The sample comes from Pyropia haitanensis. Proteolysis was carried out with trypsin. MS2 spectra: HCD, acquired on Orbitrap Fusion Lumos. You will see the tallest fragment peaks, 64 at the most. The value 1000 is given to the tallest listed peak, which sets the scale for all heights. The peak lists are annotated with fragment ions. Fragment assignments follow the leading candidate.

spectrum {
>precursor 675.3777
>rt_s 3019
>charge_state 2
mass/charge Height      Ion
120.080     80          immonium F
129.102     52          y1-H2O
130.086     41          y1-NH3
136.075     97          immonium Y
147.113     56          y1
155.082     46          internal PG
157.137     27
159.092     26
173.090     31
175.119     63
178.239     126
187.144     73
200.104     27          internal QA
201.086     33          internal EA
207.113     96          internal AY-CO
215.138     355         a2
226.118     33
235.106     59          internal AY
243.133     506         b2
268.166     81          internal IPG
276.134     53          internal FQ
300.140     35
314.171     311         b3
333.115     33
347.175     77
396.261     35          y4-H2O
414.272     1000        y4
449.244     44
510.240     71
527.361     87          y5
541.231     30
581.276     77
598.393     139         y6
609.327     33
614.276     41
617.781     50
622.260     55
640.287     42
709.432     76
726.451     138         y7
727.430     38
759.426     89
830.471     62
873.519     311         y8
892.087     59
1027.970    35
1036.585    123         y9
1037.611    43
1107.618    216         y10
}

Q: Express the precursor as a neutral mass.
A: With 1.00728 as the proton mass, (m/z − 1.00728) × 2 = 1348.741 Da.

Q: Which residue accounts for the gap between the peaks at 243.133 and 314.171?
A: The gap is 71.038, which matches alanine (A), residue mass 71.037.

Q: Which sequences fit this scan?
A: LEAYFQAIPGLK, high

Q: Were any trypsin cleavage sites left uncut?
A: Zero.

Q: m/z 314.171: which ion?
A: m/z: 314.171 | Ion: b3 | Description: the first 3 residues (LEA), charge 1+

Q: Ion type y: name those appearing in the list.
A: y1, y4, y5, y6, y7, y8, y9 and y10.

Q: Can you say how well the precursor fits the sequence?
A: The theoretical value, m/z 675.3768, yields a relative error of +1.3 ppm.